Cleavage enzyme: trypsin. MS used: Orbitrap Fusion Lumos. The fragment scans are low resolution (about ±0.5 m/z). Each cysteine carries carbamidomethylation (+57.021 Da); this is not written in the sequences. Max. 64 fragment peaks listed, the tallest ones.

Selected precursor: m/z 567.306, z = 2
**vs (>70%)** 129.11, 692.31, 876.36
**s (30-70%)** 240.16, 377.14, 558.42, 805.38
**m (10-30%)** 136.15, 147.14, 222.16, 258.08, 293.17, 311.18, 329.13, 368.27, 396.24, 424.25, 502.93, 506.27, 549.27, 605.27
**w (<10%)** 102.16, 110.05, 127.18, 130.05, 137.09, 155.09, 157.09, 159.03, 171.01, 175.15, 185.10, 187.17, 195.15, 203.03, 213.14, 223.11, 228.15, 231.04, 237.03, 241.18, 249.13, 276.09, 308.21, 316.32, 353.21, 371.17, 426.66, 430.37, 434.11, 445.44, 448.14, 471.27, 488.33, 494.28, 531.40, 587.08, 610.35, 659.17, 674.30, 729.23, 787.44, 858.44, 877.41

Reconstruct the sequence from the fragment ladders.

With m/z 567.306 and charge 2+, the precursor has a neutral mass of 1132.597 Da.

y series, reading in from the C-terminus, initial value water plus a proton (19.018):
y1 147.14: +128.12 = K/Q
y2 276.09: +128.95 = E
y3 377.14: +101.05 = T
y4 506.27: +129.13 = E
y5 605.27: +99.00 = V
y6 692.31: +87.04 = S
y7 805.38: +113.07 = L/I
y8 876.36: +70.98 = A
Delta (MH+ - last y): 257.24 = a gap consistent with A + W, or C(+57.02) + P, or E + K/Q, or R + T

From a start of one proton (1.007), the b ions read from the N-terminal end:
b2 258.08: +257.07 = a gap consistent with A + W, or C(+57.02) + P, or E + K/Q, or R + T
b3 329.13: +71.05 = A

Sequence with mass gaps: [257.07]ALSVETE(K/Q). Any L could be I.

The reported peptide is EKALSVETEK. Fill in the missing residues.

EK accounts for the 257.07 gap (calc. 257.138).
Its calculated mass is 1132.598 Da, and the precursor gives 1132.597.

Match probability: 0.99
Assignments: 102.16 is a1, 129.11 is y1-H2O, 147.14 is y1, 240.16 is b2-H2O, 258.08 is b2, 276.09 is y2, 311.18 is b3-H2O, 329.13 is b3, 377.14 is y3, 424.25 is b4-H2O, 502.93 is y9(2+), 506.27 is y4, 558.42 is precursor-H2O(2+), 605.27 is y5, 610.35 is b6-H2O, 674.30 is y6-H2O, 692.31 is y6, 787.44 is y7-H2O, 805.38 is y7, 876.36 is y8, 877.41 is y8+i